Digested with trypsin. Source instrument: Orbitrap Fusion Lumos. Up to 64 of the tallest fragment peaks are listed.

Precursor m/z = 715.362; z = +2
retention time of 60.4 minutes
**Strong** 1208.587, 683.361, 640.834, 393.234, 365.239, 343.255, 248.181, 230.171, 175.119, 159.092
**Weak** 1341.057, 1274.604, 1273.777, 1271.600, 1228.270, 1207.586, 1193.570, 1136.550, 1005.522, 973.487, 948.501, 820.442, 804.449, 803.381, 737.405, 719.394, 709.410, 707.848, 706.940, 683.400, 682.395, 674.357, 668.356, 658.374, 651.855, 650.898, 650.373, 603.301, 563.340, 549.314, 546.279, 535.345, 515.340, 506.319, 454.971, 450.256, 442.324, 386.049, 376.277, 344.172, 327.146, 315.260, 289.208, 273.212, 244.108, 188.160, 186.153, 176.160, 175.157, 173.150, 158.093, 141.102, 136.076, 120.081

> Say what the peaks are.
{"imm. Y": 136.076, "y1-NH3": 158.093, "imm. W": 159.092, "y1": 175.119, "cleaved tag": 230.171, "y2-NH3": 344.172, "a1": 365.239, "b1": 393.234, "b2": 450.256, "a3": 535.345, "y4": 546.279, "b3": 563.340, "b4": 650.373, "precursor-CH4SO++": 683.361, "a5": 709.410, "b5-H2O": 719.394, "b5": 737.405, "y7-CH4SO": 803.381, "b6-CH4SO": 820.442, "b7-CH4SO": 948.501, "y9-CH4SO": 973.487, "b8-CH4SO": 1005.522}

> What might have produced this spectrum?
- (+229.16)-YGLSSM(+15.99)QGWR [very high]

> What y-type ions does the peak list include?
y1 and y4.

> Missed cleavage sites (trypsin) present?
No, none.

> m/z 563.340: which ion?
m/z 563.340, ion b3, the first 3 residues (YGL), charge 1+.